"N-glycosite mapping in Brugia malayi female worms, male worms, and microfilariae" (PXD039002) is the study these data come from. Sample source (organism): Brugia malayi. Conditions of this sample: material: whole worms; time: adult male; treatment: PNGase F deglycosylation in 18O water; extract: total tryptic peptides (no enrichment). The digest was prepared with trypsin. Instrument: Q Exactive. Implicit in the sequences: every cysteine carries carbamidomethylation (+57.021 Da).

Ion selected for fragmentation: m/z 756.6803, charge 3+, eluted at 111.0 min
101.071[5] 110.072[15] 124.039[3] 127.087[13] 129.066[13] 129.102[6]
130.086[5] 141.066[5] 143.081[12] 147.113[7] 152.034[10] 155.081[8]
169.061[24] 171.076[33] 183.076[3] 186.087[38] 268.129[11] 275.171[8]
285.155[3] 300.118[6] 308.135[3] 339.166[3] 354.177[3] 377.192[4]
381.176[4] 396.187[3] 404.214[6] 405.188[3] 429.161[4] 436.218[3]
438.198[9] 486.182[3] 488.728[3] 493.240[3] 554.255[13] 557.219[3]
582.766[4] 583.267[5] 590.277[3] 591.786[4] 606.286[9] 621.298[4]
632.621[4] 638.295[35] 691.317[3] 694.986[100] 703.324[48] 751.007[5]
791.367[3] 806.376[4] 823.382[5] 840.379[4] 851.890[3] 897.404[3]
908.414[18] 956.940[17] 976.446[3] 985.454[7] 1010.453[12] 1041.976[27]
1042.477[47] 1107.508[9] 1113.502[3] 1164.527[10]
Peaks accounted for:
m/z 147.11: y1+ +K
m/z 275.17: y3+ +GA
m/z 404.21: y4+ +E
m/z 590.28: y6+ +GE
m/z 703.32: y7+ +P(+15.99)
m/z 840.38: y8+ +H
m/z 897.40: y9+ +G
m/z 1010.45: y10+ +P(+15.99)
m/z 1107.51: y11+ +P
m/z 554.26: y11++
m/z 1164.53: y12+ +G
m/z 582.77: y12++
m/z 823.38: y17++
m/z 851.89: y18++ +G
m/z 908.41: y19++ +P(+15.99)
m/z 956.94: y20++ +P
m/z 985.45: y21++ +G
m/z 1041.98: y22++ +P(+15.99)
m/z 694.99: y22+++
m/z 186.09: b2+ +GQ
m/z 791.37: b9+
m/z 976.45: b11+ +GQ
m/z 129.10: y1-H2O+
m/z 130.09: y1-NH3+
m/z 169.06: b2-NH3+
m/z 751.01: parent-NH3+++
m/z 127.09: internal GP-CO
m/z 129.07: internal AG
m/z 143.08: internal P(+15.99)G-CO
m/z 155.08: internal GP
m/z 171.08: internal P(+15.99)G
m/z 268.13: internal P(+15.99)GP
m/z 300.12: internal P(+15.99)GE
m/z 308.14: internal P(+15.99)GH
m/z 339.17: internal P(+15.99)GPA
m/z 354.18: internal PAGQ
m/z 381.18: internal P(+15.99)GPP(+15.99)
m/z 396.19: internal QP(+15.99)GP
m/z 405.19: internal PP(+15.99)GH
m/z 429.16: internal P(+15.99)GEE
m/z 436.22: internal PP(+15.99)GPA
m/z 438.20: internal P(+15.99)GPP(+15.99)G
m/z 486.18: internal P(+15.99)GEEG
m/z 493.24: internal PP(+15.99)GPAG
m/z 557.22: internal P(+15.99)GEEGA
m/z 101.07: imm. Q
m/z 110.07: imm. H
m/z 583.27: y12++ iso1
m/z 1042.48: y22++ iso1
Top candidate: GQP(+15.99)GPP(+15.99)GPAGQQGPP(+15.99)GHP(+15.99)GEEGAK (prob. 0.90)
Mods: oxidation on P3, oxidation on P6, oxidation on P15 and oxidation on P18
Chemical formula: C94H142N30O36
Precursor mass error: -0.5 ppm
Matched intensity: 86%
Bond coverage: 18 of 23
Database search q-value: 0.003
Residues whose order the peaks leave open: G1-Q2, P8-A9, G10-Q11, G19-E20, G22-A23